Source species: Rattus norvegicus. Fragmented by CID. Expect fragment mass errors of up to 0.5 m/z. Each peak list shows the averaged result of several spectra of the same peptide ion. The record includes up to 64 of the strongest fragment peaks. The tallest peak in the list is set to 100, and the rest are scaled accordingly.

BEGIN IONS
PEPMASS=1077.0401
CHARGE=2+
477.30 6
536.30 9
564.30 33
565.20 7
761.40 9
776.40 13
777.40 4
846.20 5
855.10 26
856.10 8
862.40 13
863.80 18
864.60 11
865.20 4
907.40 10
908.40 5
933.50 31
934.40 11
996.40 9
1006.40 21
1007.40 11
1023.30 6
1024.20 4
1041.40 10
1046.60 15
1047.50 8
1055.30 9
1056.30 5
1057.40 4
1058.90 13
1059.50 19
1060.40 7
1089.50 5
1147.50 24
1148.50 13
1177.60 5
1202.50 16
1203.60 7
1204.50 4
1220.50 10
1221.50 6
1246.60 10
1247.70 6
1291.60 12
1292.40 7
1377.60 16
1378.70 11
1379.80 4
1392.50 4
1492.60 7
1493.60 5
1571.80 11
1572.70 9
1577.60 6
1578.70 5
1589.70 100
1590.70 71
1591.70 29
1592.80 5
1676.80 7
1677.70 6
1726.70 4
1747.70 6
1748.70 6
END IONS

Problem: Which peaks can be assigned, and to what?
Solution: y5 at 477.30, y8 at 761.40, y9 at 862.40, y10 at 933.50, y11 at 1046.60, y12 at 1147.50, y13 at 1246.60, y14 at 1377.60, y16 at 1589.70, y17++ at 863.80, b5 at 564.30, b7 at 776.40, b8 at 907.40, b9 at 1006.40, b11 at 1220.50, b12 at 1291.60, b13 at 1392.50, b15 at 1577.60, b16 at 1676.80, b17 at 1747.70, y16-H2O at 1571.80, y17-H2O++ at 855.10, b10-H2O at 1089.50, b11-H2O at 1202.50, a5 at 536.30, b5 iso1 at 565.20, b7 iso1 at 777.40, b8 iso1 at 908.40, y10 iso1 at 934.40, b9 iso1 at 1007.40, y11 iso1 at 1047.50, y12 iso1 at 1148.50, b11-H2O iso1 at 1203.60, b11 iso1 at 1221.50, y13 iso1 at 1247.70, b12 iso1 at 1292.40, y14 iso1 at 1378.70, y16-H2O iso1 at 1572.70, b15 iso1 at 1578.70, y16 iso1 at 1590.70, b16 iso1 at 1677.70, b17 iso1 at 1748.70

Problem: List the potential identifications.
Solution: C[+39.9949]LAVHPDMVTIATGQVAGTTK (high, 99%)

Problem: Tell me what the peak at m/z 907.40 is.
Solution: The ion b8 accounts for m/z 907.40: the first 8 residues (CLAVHPDM), charge 1+.

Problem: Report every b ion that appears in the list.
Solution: b5, b7, b8, b9, b11, b12, b13, b15, b16 and b17.

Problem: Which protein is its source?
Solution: Echinoderm microtubule-associated protein-like 2 (Eml2, Q6P6T4), residues 110 to 130.